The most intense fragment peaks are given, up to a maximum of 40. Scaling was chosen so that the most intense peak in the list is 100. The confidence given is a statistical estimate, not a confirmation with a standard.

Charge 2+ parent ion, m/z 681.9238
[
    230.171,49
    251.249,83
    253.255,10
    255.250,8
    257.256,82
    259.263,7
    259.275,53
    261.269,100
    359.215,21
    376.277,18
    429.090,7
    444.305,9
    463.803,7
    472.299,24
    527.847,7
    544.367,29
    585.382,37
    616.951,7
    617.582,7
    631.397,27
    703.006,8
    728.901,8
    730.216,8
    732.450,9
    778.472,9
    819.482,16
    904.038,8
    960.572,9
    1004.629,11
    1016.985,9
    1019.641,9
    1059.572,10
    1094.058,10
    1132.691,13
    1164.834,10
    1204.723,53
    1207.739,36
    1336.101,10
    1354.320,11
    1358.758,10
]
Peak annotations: y1 376.277, y3 544.367, y4 631.397, y5 778.472, y7 1004.629, b1 359.215, b2 472.299, b3 585.382, b4 732.450, b5 819.482, a2 444.305, intact tag 230.171
Top hit: (tmt)-ELLFSPAK(tmt)
Estimated confidence: near certain
Molecular formula: C59[13C]8H109N11[15N]2O16
Mass error: +0.5 ppm
Explained intensity: 30%
Measured neutral mass: 1361.833 Da
Order not shown by the fragments: P6-A7

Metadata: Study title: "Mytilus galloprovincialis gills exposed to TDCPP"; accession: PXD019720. The sample was sourced from Mytilus galloprovincialis. Sample conditions: run type: fraction series; material: gills; mixed conditions: control, solvent control (acetone) and TDCPP 10 µg/L at 7 and 28 days; extract: high pH reversed-phase peptide fraction; fraction: fraction 6. Protease for the digest: trypsin. MS instrument: LTQ Orbitrap Elite.